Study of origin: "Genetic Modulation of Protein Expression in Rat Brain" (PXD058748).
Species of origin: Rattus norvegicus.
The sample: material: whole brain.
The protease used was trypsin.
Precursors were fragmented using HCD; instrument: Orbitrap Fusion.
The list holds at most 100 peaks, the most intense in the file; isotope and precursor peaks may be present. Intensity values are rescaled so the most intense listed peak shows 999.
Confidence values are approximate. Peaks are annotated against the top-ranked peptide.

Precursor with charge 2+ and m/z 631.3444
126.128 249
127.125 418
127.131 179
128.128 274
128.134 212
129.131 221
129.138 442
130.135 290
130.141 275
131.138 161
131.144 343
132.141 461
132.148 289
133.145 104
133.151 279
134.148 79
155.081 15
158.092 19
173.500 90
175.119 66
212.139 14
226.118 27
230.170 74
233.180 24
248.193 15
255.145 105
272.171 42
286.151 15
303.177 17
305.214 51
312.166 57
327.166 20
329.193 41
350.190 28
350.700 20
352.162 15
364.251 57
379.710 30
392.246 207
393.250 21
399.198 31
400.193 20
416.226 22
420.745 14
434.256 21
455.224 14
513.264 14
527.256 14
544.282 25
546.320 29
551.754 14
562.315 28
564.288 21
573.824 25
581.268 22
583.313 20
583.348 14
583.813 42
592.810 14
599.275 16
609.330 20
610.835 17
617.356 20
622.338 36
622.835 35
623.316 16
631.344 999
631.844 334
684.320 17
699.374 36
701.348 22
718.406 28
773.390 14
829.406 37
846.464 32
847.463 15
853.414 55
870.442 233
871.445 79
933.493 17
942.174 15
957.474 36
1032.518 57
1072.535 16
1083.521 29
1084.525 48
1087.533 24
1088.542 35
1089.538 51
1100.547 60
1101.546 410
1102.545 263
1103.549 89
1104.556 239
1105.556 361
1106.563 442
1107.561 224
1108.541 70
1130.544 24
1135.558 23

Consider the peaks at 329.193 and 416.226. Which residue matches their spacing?
Observed difference: 87.033. Matching residue: serine (S). Residue mass: 87.032.

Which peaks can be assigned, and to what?
631.344 precursor^2 | 132.141 reporter ion | 129.138 reporter ion | 127.125 reporter ion | 131.144 reporter ion | 631.844 precursor^2 iso1 | 130.135 reporter ion | 132.148 reporter ion | 133.151 reporter ion | 130.141 reporter ion | 128.128 reporter ion | 126.128 reporter ion | 870.442 y9 | 129.131 reporter ion | 128.134 reporter ion | 392.246 b1 | 127.131 reporter ion | 131.138 reporter ion | 255.145 y2-NH3 | 133.145 reporter ion | 134.148 reporter ion | 871.445 y9 iso1 | 175.119 y1 | 364.251 a1 | 312.166 y3-NH3 | 853.414 y9-NH3 | 305.214 cleaved tag | 272.171 y2 | 329.193 y3 | 622.338 precursor-H2O^2 | 622.835 precursor-H2O^2 iso1 | 846.464 b6 | 399.198 y4-NH3 | 546.320 b3 | 718.406 b5 | 226.118 internal PGA | 544.282 y5 | 416.226 y4 | 393.250 b1 iso1 | 327.166 internal PGAT | 617.356 b4 | 158.092 y1-NH3 | 933.493 b7 | 847.463 b6 iso1 | 527.256 y5-NH3 | 455.224 internal PGATQ | 773.390 y8

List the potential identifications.
1. [+304.2071]-SPGATQSGPR (almost certain, 99%)

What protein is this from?
Protein bassoon (Bsn, O88778), residues 265 to 274.